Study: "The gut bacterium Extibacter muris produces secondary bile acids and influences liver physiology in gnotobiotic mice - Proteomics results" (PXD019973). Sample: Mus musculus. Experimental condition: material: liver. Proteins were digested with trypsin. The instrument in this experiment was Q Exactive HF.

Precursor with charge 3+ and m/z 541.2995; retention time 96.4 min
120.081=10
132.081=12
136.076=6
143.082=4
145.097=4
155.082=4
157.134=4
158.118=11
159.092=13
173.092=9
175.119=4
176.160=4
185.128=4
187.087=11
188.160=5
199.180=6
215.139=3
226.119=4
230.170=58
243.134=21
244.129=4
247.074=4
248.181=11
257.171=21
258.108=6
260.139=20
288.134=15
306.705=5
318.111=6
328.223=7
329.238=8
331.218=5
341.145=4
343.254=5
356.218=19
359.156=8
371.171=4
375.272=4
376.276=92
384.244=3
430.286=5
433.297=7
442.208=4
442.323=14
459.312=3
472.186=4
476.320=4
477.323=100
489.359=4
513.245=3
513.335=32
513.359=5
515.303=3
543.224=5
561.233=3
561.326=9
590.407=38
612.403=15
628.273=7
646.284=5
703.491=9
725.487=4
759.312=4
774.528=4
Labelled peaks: {"376.276": "y1+ +K[+229.1629]", "477.323": "y2+ +T", "590.407": "y3+ +I", "703.491": "y4+ +L", "774.528": "y5+ +A", "288.134": "b2+ +TW", "646.284": "b6+", "459.312": "y2-H2O+", "371.171": "b3-H2O+", "442.208": "b4-H2O+", "513.245": "b5-H2O+", "628.273": "b6-H2O+", "759.312": "b7-H2O+", "260.139": "a2+", "143.082": "internal AA", "145.097": "internal TA-CO", "155.082": "internal TA-H2O", "157.134": "internal AL-CO", "173.092": "internal TA", "185.128": "internal AL", "215.139": "internal IT", "226.119": "internal TAA-H2O", "244.129": "internal TAA", "247.074": "internal DM", "258.108": "internal AAD", "318.111": "internal ADM", "328.223": "internal LIT", "359.156": "internal TAAD", "159.092": "W immonium", "230.170": "cleaved tag"}
Call: TWTAADMAALITK[+229.1629], confident, 99%
Mods: a TMT 6/10/11-plex tag on K13
Precursor error: +1.1 ppm
Matched intensity: 61%
Bonds covered: 7 of 12
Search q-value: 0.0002
Neutral mass: 1620.877 Da